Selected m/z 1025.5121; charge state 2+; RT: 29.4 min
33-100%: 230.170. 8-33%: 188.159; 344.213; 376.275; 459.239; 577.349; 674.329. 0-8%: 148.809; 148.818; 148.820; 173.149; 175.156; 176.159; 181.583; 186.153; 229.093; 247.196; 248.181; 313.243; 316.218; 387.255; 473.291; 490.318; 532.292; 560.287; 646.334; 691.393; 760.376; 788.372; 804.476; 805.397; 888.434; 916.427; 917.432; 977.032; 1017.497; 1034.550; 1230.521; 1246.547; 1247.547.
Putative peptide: [TMT6plex]-NDTNNQTNDLNSNK[TMT6plex]
Est. probability: 0.99
Next best: none
Mods: a TMT 6/10/11-plex tag on the N-terminus and a TMT 6/10/11-plex tag on K14 | Formula: C76[13C]8H138N24[15N]2O33 | Calculated monoisotopic mass: 2049.0129 Da | Error: -1.6 ppm | Source protein: GTP-binding protein, putative (PF3D7_1462300, Q8IKL1) | Position in protein: 564-577 | Taxon: Plasmodium falciparum
Explained peaks:
int NN	229.093
cleaved tag	230.170
a1	316.218
b1	344.213
y1	376.275
b2	459.239
y2-NH3	473.291
y2	490.318
a3	532.292
b3	560.287
y3	577.349
a4	646.334
b4	674.329
y4	691.393
a5	760.376
b5	788.372
y5	804.476
a6	888.434
b6	916.427
b9	1246.547

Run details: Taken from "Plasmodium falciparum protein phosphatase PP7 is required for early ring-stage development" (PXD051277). Species of origin: Plasmodium falciparum 3D7. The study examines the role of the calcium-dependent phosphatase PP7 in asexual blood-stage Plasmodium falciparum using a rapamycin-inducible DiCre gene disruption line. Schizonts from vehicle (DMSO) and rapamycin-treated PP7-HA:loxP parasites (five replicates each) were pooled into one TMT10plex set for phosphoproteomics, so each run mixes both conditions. Sample conditions: strain: 3D7 DiCre PP7-HA:loxP; material: schizonts (saponin-lysed parasite pellet); medium: RPMI 1640 with Albumax II in human erythrocytes; extract: SMOAC phosphopeptide enrichment, basic reversed-phase fractionation; tmt channels: vehicle (DMSO) vs rapamycin-induced PP7 disruption, 5 each; fraction: fraction 4. The digesting enzyme was trypsin. Instrument used: Orbitrap Eclipse. Fragmentation used: HCD.